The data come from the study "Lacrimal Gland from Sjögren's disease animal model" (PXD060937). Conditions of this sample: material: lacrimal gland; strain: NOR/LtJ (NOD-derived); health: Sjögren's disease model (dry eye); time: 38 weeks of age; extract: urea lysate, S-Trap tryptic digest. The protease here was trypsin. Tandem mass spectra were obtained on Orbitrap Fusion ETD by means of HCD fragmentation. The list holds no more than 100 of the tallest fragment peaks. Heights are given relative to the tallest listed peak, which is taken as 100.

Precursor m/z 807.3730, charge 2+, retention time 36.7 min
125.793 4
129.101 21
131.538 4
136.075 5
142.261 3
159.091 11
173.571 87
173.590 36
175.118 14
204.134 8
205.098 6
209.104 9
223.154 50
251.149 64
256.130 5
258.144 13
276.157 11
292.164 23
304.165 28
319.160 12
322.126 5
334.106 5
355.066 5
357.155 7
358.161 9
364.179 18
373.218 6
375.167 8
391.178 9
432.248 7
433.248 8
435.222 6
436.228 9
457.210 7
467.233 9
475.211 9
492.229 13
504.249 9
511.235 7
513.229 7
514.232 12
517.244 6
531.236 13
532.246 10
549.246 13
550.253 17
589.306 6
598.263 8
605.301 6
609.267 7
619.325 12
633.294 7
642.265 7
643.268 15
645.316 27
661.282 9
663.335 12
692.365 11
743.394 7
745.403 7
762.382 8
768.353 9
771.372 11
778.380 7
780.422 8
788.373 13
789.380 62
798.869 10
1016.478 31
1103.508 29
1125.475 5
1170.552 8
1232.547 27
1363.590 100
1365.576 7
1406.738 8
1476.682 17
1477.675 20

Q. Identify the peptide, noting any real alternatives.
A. HLMESPANEMTPTR (confidence 99%)

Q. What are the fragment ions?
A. 175.118 -> y1, 223.154 -> a2, 251.149 -> b2, 256.130 -> int. SPA, 364.179 -> b3-H2O, 373.218 -> y3, 511.235 -> b4, 598.263 -> b5, 605.301 -> y5, 661.282 -> b12-NH3²⁺, 1016.478 -> y9, 1103.508 -> y10, 1232.547 -> y11, 1363.590 -> y12, 1476.682 -> y13, 1477.675 -> y13 iso1

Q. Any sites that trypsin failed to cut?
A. There are none.

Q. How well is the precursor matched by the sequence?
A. We calculate m/z 807.3742, so the error is -1.4 ppm.

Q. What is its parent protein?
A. Cytosol aminopeptidase (Lap3, Q9CPY7), residues 201 to 214.